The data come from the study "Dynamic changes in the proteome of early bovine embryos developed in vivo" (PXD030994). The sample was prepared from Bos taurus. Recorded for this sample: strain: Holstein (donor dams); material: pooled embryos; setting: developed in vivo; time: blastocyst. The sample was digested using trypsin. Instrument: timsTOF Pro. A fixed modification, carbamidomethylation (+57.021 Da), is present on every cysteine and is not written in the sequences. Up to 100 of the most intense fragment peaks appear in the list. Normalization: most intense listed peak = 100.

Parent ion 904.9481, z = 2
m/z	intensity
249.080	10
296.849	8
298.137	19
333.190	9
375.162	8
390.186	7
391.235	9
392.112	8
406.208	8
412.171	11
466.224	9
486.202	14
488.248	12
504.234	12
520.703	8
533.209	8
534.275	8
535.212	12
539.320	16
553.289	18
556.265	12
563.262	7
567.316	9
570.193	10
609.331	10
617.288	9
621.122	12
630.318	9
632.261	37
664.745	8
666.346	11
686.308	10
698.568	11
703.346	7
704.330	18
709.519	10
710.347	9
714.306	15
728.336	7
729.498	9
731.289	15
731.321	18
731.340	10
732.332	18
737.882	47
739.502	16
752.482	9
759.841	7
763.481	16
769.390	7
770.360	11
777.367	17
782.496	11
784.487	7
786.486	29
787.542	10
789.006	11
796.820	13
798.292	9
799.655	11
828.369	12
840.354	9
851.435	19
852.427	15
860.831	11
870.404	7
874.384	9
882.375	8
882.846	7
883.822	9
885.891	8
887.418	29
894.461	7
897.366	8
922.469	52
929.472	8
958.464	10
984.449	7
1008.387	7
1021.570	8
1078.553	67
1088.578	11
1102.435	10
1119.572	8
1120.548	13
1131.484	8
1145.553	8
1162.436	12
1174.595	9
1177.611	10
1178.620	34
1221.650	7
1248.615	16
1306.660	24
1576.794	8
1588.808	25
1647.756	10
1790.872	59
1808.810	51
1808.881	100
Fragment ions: 333.190 -> y2 +WK | 609.331 -> y4 +YL | 666.346 -> y5 +G | 851.435 -> y7 +GQ | 922.469 -> y8 +A | 1078.553 -> y10 +GV | 1177.611 -> y11 +V | 1306.660 -> y12 +E | 737.882 -> y14^2+ +PA | 1588.808 -> y15 +N | 632.261 -> b6 | 731.340 -> b7 +V | 887.418 -> b9 +GV | 958.464 -> b10 +A | 486.202 -> b5-NH3 | 714.306 -> b7-NH3 | 870.404 -> b9-NH3 | 1808.881 -> p | 298.137 -> int PAE | 375.162 -> int YNP | 553.289 -> int PAEVGV
Matches: {"GYNPAEVGVAGQGYLWK": "99%"}
Theoretical neutral mass: 1807.8893 Da
Neutral mass: 1807.882 Da